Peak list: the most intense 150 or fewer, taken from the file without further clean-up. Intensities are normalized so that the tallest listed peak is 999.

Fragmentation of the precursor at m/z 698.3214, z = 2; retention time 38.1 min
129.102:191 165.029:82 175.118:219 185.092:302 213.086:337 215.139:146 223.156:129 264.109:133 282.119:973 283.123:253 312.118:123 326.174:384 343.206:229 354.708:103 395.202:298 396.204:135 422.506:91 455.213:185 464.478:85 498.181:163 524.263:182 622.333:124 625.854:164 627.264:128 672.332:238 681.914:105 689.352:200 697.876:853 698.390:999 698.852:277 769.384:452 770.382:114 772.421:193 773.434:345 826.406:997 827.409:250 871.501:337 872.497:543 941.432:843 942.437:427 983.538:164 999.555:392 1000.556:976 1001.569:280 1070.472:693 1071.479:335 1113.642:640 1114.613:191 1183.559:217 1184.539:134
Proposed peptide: DPLEDGPPEEAAR
How sure: 99%
Modified residues: none | Formula: C58H90N16O24 | Calculated mass: 1394.6314 Da | Matched intensity: 37% | Cleavages seen: 7 of 12 | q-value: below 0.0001 | Source protein: Transmembrane and coiled-coil domains protein 2 (TMCC2, O75069) | Protein positions: 447-459 | Protein's organism: Homo sapiens | Precursor neutral mass: 1394.628 Da
Interpreted peaks:
175.118 → y1
185.092 → a2
213.086 → b2
326.174 → b3
455.213 → b4
627.264 → b6
672.332 → y6
769.384 → y7
770.382 → y7 M+1
826.406 → y8
827.409 → y8 M+1
941.432 → y9
942.437 → y9 M+1
1070.472 → y10
1071.479 → y10 M+1
1183.559 → y11
Apparently also in the isolation window: SGHLQVNTTLPAR/2 at m/z 697.38, with b3 282.119, y3 343.206, b4 395.202, b6 622.333, y8 871.501, y9 999.555

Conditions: The origin of the sample is Homo sapiens. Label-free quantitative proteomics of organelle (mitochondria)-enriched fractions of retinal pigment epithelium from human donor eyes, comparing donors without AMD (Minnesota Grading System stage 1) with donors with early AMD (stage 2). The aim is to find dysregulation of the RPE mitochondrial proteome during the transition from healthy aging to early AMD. The sample: material: retinal pigment epithelium, organelle-enriched fraction; clinical group: no AMD (Minnesota Grading System stage 1). Digested with trypsin. The measurements were made on Orbitrap Fusion Lumos.